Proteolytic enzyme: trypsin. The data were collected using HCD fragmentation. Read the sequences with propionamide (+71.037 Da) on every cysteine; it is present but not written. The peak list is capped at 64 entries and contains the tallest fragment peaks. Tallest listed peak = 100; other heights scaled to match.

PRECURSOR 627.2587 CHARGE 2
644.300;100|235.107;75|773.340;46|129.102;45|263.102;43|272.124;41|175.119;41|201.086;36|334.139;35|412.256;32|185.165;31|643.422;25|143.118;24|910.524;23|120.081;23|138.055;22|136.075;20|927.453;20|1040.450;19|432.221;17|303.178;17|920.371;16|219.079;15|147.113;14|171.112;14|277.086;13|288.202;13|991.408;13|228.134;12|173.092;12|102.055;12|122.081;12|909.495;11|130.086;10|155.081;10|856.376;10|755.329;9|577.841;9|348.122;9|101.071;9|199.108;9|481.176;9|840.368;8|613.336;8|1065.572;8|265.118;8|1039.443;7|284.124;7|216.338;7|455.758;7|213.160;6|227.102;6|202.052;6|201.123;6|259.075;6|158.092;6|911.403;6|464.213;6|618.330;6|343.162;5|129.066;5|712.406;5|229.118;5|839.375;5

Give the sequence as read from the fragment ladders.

The precursor ion (m/z 627.2587, charge 2+) has a neutral mass of 1252.503 Da.

y series | from C-terminus | start H2O + H+ (19.018):
y1 175.119: +156.101 = R
y2 303.178: +128.059 = Q
y3 432.221: +129.043 = E
y5 644.300: +212.079 = a gap, perhaps D + P
y6 773.340: +129.040 = E
y7 920.371: +147.031 = M(+15.99)
y8 991.408: +71.037 = A
Difference between MH+ and the last y ion: 262.10 = a gap, perhaps D + F

b series | from N-terminus | start H+ (1.007):
b2 263.102: +262.095 = a gap, perhaps D + F, or M + M
b3 334.139: +71.037 = A
b4 481.176: +147.037 = M(+15.99)

What the steps support is [262.095]AM(ox)E[212.079]EQR; they leave the rest open.

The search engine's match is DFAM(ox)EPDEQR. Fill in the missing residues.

- DF: calculated 262.095, observed 262.095
- PD: calculated 212.080, observed 212.079
The peptide's calculated mass is 1252.503 Da.

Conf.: 99%
Annotation: {"175.12": "y1", "303.18": "y2", "432.22": "y3", "644.30": "y5", "773.34": "y6", "920.37": "y7", "991.41": "y8", "263.10": "b2", "334.14": "b3", "481.18": "b4", "158.09": "y1-17", "755.33": "y6-18", "856.38": "y7-64", "235.11": "a2", "199.11": "internal-EP-28", "219.08": "internal-AM(ox)", "227.10": "internal-EP", "259.08": "internal-M(ox)E-18", "277.09": "internal-M(ox)E", "348.12": "internal-AM(ox)E", "101.07": "Q immonium", "102.06": "E immonium", "120.08": "F immonium"}